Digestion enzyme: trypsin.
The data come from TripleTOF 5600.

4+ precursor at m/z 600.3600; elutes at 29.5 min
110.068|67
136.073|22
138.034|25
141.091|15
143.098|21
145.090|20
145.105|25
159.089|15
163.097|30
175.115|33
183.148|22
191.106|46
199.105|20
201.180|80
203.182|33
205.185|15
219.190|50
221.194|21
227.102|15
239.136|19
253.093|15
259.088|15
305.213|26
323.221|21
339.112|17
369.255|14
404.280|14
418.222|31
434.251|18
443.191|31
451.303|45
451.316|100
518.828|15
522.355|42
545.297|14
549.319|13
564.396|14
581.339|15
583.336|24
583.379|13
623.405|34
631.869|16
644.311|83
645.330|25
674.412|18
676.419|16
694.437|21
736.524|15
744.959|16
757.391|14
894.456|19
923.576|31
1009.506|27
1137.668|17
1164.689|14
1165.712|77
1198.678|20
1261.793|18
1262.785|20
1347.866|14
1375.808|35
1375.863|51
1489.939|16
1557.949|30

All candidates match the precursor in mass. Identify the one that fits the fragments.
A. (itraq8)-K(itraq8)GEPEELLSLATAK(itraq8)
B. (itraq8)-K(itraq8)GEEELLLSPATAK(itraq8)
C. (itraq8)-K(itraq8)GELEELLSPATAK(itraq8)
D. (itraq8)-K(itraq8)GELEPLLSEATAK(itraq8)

Option: D; peptide: (itraq8)-K(itraq8)GELEPLLSEATAK(itraq8). Matching b and y ions: 6 for A, 6 for B, 8 for C and 10 for D.

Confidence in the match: high, 99%
Marked peaks:
451.316  y1
522.355  y2
623.405  y3
694.437  y4
369.255  b1^2
923.576  b3
518.828  b4^2
1165.712  b5
1375.863  b7
744.959  b8^2
676.419  y4-18
1557.949  b9-18
305.213  tag ion